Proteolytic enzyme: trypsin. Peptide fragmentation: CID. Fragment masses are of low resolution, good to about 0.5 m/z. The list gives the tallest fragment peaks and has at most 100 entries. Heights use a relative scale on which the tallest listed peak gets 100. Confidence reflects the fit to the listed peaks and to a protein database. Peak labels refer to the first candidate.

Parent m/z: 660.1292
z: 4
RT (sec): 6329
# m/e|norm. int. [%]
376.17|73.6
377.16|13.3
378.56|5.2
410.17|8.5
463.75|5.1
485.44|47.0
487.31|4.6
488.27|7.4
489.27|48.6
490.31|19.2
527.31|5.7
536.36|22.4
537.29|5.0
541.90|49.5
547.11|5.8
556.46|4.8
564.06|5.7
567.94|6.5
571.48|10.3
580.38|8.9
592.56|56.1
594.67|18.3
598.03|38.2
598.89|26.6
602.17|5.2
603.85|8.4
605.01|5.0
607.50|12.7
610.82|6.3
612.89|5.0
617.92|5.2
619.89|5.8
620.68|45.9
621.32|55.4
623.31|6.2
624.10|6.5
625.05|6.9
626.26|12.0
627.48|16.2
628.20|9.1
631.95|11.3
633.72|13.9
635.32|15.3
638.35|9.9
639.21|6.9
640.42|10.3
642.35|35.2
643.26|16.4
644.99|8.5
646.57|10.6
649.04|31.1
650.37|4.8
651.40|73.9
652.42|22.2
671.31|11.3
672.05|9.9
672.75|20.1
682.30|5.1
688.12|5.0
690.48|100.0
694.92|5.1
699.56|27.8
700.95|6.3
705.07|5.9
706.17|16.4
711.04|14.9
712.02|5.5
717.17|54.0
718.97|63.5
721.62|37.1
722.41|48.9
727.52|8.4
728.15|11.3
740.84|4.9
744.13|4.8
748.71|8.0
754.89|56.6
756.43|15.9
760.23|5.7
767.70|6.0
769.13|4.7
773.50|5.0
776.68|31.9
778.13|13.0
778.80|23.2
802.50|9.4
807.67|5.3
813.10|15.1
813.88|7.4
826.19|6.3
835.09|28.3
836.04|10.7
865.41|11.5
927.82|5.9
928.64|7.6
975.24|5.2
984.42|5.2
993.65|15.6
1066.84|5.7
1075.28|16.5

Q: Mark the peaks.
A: 376.17 = y1; 489.27 = y2; 671.31 = y10 2+; 721.62 = y11 2+; 778.80 = y12 2+; 835.09 = y13 2+; 527.31 = b3; 628.20 = b4; 649.04 = b11 2+; 699.56 = b12 2+; 728.15 = b13 2+; 813.10 = b15 2+; 993.65 = b18 2+; 1075.28 = b19 2+; 635.32 = y3-NH3; 690.48 = b12-H2O 2+; 718.97 = b13-H2O 2+; 756.43 = b6 or b14 2+; 377.16 = y1 iso1; 490.31 = y2 iso1

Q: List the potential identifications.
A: (+229.16)-ILATGANVILTTGGIDDMYLK(+229.16) - 0.99